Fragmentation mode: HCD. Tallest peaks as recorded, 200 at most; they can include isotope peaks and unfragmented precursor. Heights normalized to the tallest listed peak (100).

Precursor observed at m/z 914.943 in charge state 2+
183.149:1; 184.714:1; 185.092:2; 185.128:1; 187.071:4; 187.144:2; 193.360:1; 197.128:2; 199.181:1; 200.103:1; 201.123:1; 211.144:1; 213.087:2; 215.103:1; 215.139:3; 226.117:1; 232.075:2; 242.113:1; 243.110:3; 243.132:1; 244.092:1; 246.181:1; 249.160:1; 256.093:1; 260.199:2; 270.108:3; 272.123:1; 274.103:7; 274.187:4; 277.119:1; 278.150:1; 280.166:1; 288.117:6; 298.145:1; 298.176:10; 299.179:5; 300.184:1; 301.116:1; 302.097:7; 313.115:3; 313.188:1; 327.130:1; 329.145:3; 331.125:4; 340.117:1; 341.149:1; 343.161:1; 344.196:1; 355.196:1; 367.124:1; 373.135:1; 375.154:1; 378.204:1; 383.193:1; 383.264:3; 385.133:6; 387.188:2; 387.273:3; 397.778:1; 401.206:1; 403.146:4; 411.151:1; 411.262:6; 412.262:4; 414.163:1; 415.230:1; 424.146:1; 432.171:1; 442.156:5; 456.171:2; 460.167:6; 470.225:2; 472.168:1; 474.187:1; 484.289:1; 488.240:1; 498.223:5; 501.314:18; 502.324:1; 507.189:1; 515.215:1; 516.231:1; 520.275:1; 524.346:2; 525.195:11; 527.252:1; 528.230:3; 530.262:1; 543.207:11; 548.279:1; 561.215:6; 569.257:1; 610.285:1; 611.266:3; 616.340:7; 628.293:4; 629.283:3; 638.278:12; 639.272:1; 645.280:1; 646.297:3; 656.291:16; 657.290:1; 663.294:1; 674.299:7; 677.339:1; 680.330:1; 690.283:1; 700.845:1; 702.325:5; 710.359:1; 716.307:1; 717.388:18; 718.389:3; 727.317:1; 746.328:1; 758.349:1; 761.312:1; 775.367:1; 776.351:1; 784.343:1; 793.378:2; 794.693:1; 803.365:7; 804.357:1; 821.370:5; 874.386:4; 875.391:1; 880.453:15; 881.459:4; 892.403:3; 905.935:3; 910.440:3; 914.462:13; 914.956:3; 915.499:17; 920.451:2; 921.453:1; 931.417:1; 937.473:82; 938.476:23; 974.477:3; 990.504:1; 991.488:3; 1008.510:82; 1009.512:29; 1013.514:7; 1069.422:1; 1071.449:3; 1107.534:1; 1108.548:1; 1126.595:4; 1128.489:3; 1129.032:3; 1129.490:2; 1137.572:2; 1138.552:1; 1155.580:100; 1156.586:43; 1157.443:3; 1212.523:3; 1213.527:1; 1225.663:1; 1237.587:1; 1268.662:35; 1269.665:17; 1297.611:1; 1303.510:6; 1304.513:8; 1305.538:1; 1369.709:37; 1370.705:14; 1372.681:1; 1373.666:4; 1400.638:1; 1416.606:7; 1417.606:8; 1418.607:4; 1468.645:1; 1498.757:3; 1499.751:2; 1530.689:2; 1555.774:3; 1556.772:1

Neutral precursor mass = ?
1827.871 Da, the result of (m/z minus 1.00728) times 2.

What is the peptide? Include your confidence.
#1 SADGQ[Deamidated]TLFAGYTDNLVR: 99%

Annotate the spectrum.
187.071 -> internal AD, 187.144 -> internal TL-CO, 197.128 -> internal TL-H2O, 215.139 -> internal TL, 244.092 -> internal ADG, 256.093 -> b(3)-H2O, 270.108 -> internal GQ[Deamidated]T-H2O, 274.103 -> b(3), 274.187 -> y(2), 288.117 -> internal GQ[Deamidated]T, 302.097 -> internal DGQ[Deamidated], 313.115 -> b(4)-H2O, 331.125 -> b(4), 343.161 -> internal DNL, 373.135 -> internal ADGQ[Deamidated], 387.273 -> y(3), 401.206 -> internal GQ[Deamidated]TL, 403.146 -> internal DGQ[Deamidated]T, 432.171 -> a(5), 442.156 -> b(5)-H2O, 460.167 -> b(5), 484.289 -> y(4)-NH3, 501.314 -> y(4), 543.207 -> b(6)-H2O, 561.215 -> b(6), 616.340 -> y(5), 656.291 -> b(7)-H2O, 657.290 -> b(7)-H2O isotope, 674.299 -> b(7), 717.388 -> y(6), 718.389 -> y(6) isotope, 793.378 -> a(8), 803.365 -> b(8)-H2O, 821.370 -> b(8), 874.386 -> b(9)-H2O, 875.391 -> b(9)-H2O isotope, 880.453 -> y(7), 881.459 -> y(7) isotope, 892.403 -> b(9), 905.935 -> parent-H2O++, 920.451 -> y(8)-NH3, 921.453 -> y(8)-NH3 isotope, 931.417 -> b(10)-H2O, 937.473 -> y(8), 938.476 -> y(8) isotope, 990.504 -> y(9)-H2O, 991.488 -> y(9)-NH3, 1008.510 -> y(9), 1009.512 -> y(9) isotope, 1137.572 -> y(10)-H2O, 1138.552 -> y(10)-NH3, 1155.580 -> y(10), 1156.586 -> y(10) isotope, 1268.662 -> y(11), 1269.665 -> y(11) isotope, 1369.709 -> y(12), 1370.705 -> y(12) isotope, 1498.757 -> y(13), 1499.751 -> y(13) isotope, 1555.774 -> y(14), 1556.772 -> y(14) isotope

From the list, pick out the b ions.
b3, b4, b5, b6, b7, b8 and b9.

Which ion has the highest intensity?
The ion at m/z 1155.580 is y(10), corresponding to the last 10 residues (FAGYTDNLVR), charge 1+.

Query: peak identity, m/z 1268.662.
m/z 1268.662 represents y(11), namely the last 11 residues (LFAGYTDNLVR), charge 1+.